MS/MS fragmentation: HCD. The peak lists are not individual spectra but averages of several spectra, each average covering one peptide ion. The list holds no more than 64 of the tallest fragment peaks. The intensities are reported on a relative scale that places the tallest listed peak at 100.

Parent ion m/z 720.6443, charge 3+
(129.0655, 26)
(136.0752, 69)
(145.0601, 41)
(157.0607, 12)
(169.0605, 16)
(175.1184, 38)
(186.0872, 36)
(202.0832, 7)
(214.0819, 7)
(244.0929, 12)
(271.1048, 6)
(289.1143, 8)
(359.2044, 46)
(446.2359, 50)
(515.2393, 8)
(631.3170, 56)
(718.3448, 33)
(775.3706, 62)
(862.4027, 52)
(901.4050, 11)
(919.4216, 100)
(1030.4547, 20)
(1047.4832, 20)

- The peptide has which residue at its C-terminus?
  That is arginine (R).

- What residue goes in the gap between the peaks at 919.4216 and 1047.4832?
  The spacing of 128.0616 matches glutamine (Q), whose residue mass is 128.0586.

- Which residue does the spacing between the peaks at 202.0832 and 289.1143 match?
  The gap equals 87.0311 and corresponds to serine (S), which has a residue mass of 87.0320.

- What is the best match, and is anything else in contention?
  GSGSSQSSSYGQQGSGSGQSPSR
Conf.: 0.99

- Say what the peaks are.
  y10 919.42 | Imm-Y 136.08 | y8 775.37 | y6 631.32 | y9 862.40 | y4 446.24 | y3 359.20 | b2 145.06 | y1 175.12 | int. GQ 186.09 | y7 718.34 | y11-17 1030.45 | y11 1047.48 | y10-18 901.41 | y11-18^2 515.24 | b4 289.11 | b3 202.08 | b4-18 271.10